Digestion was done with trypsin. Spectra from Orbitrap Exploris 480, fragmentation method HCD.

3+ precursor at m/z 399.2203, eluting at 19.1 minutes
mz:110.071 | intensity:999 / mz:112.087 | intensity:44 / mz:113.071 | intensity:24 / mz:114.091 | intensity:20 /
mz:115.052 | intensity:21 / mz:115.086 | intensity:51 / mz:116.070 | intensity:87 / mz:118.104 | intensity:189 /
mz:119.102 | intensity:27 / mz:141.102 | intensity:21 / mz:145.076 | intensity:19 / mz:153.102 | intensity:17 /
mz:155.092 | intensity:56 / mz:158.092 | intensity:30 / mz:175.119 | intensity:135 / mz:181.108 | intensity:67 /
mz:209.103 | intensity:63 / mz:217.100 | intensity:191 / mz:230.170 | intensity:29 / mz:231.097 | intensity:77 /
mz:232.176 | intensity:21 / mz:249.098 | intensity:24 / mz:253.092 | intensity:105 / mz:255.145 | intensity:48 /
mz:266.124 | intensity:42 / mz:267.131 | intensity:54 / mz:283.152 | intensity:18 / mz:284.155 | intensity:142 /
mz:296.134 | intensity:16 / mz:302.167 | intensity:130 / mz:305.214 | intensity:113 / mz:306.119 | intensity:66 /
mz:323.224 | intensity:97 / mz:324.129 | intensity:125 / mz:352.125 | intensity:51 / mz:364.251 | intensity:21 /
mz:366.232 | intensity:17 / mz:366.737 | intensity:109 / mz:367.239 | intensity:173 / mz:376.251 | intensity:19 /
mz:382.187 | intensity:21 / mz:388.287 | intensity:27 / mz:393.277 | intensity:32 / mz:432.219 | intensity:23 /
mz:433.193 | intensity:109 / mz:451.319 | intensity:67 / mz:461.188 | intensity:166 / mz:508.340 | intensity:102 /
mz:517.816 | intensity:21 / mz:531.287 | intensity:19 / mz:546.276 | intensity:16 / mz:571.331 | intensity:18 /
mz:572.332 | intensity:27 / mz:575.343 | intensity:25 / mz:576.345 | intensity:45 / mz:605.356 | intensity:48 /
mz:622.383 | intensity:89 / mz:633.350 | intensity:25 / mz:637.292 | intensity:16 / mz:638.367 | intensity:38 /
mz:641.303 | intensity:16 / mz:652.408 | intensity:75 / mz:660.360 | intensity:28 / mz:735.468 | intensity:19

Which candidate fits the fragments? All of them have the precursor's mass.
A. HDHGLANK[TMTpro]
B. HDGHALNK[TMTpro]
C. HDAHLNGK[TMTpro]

Chosen: C (HDAHLNGK[TMTpro]). Matches (b and y ions) = 2 for A, 2 for B and 8 for C.

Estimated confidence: 0.99
Identified fragments: y1+ +K[TMTpro] at 451.319, y2+ +G at 508.340, y3+ +N at 622.383, y4+ +L at 735.468, b2+ +HD at 253.092, b3+ +A at 324.129, b4+ +H at 461.188, b4++ at 231.097, y3-NH3+ at 605.356, b3-H2O+ at 306.119, a3+ at 296.134, a4+ at 433.193, int. AH-CO at 181.108, int. AH at 209.103, immonium H at 110.071, whole tag at 305.214